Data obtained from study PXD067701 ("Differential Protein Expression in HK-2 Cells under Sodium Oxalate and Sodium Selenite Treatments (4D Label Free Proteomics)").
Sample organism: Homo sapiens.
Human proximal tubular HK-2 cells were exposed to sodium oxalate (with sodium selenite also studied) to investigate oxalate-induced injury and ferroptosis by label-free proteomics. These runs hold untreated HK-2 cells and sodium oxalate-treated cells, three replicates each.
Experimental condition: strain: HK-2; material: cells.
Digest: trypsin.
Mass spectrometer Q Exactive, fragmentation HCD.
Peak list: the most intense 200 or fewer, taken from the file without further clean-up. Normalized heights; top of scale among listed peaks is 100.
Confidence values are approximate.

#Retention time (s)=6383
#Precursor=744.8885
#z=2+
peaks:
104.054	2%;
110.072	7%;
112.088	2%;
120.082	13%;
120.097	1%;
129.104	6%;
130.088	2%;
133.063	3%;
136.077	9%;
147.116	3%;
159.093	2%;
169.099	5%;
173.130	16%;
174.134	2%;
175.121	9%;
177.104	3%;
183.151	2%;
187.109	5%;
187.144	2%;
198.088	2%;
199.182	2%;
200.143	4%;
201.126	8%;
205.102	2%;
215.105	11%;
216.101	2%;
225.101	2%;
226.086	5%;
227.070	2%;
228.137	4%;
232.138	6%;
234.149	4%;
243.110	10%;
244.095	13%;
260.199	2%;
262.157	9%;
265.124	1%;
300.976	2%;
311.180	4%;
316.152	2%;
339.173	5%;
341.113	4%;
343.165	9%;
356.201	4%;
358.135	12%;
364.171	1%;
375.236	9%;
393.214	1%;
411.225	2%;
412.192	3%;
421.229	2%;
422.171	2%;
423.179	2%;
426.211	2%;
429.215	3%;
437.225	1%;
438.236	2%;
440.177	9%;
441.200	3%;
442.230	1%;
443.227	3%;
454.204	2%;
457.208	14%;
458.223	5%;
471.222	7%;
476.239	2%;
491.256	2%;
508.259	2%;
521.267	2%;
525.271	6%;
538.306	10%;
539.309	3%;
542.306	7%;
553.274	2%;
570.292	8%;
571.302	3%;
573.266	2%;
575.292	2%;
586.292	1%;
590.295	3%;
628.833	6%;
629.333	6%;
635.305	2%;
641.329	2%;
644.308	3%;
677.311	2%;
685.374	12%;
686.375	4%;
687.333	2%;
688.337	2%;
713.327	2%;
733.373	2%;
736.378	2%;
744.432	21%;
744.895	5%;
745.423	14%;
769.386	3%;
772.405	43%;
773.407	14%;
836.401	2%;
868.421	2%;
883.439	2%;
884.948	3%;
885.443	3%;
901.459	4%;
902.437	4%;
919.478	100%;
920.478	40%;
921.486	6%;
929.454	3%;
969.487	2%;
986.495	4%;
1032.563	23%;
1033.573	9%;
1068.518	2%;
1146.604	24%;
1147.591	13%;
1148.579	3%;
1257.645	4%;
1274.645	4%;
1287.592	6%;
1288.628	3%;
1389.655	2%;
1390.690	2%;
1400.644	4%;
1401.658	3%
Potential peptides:
- VDQNIFSFYLSR [secure]
Modifications: none; Monoisotopic mass: 1487.7409 Da; Precursor error: +14.5 ppm; Bonds covered: 10 of 11; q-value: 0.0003; From protein: Cathepsin D (CTSD, P07339); Residues: 224-235; Taxon: Homo sapiens; Order not fixed by the main ion series: V1-D2
Matched peaks: {"112.088": "immonium R-17", "120.082": "immonium F", "136.077": "immonium Y", "173.130": "int. LS-28", "174.134": "int. LS-28 M+1", "175.121": "y1", "187.109": "a2", "200.143": "int. NI-28", "201.126": "int. LS", "215.105": "b2", "216.101": "int. DQ-28", "228.137": "int. NI", "243.110": "int. QN", "244.095": "int. DQ", "262.157": "y2", "343.165": "b3", "375.236": "y3", "429.215": "a4", "440.177": "b4-17", "457.208": "b4", "471.222": "int. DQNI", "538.306": "y4", "539.309": "y4 M+1", "553.274": "b5-17", "570.292": "b5", "628.833": "y10-18^2", "629.333": "y10-18^2 M+1", "685.374": "y5", "686.375": "y5 M+1", "736.378": "prec-17^2", "772.405": "y6", "773.407": "y6 M+1", "901.459": "y7-18", "902.437": "y7-17", "919.478": "y7", "920.478": "y7 M+1", "921.486": "y7 M+2", "1032.563": "y8", "1033.573": "y8 M+1", "1146.604": "y9", "1257.645": "y10-17"}